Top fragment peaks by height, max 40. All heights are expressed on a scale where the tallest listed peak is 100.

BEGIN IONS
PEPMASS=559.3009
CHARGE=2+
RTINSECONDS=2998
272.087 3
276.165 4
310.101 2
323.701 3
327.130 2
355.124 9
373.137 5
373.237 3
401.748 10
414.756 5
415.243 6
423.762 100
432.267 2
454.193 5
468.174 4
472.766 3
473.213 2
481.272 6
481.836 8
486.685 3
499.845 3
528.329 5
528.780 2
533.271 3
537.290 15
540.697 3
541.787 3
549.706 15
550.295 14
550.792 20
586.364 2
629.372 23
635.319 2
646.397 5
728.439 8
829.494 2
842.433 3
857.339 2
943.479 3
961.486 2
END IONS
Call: [Acetyl]-NDTVTIRTR
Confidence in the match: almost certain, 99%
Chemical formula: C45H80N16O17 | Calculated monoisotopic mass: 1116.5887 Da | Mass error: -1.3 ppm | Cleavages seen: 7 of 8 | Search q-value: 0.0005 | From protein: Small ribosomal subunit protein eS24 (RPS24, P62847) | Position in protein: 2-10 | Organism: Homo sapiens | Neutral mass: 1116.587 Da
Identified fragments:
y(2) +TR 276.165
y(3) +R 432.267
y(5) +TI 646.397
y(5)++ 323.701
y(6)++ +V 373.237
y(7)++ +T 423.762
y(8)++ +D 481.272
b(2) +[Acetyl]-ND 272.087
b(3) +T 373.137
b(7) 842.433
b(8) +T 943.479
y(3)-NH3 415.243
y(4)-NH3 528.329
y(5)-NH3 629.372
y(6)-NH3 728.439
y(7)-NH3 829.494
y(7)-H2O++ 414.756
y(8)-NH3++ 472.766
b(3)-H2O 355.124
b(4)-H2O 454.193
precursor-H2O++ 550.295
precursor-NH3++ 550.792

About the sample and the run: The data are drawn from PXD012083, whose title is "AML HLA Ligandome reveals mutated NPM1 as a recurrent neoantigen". The sample analysed here came from Homo sapiens. Recorded for this sample: material: peripheral blood mononuclear cells; clinical group: acute myeloid leukemia; extract: HLA-bound peptides (immunoprecipitation). Sample preparation did not include digestion with a protease. The spectra were recorded with CID fragmentation.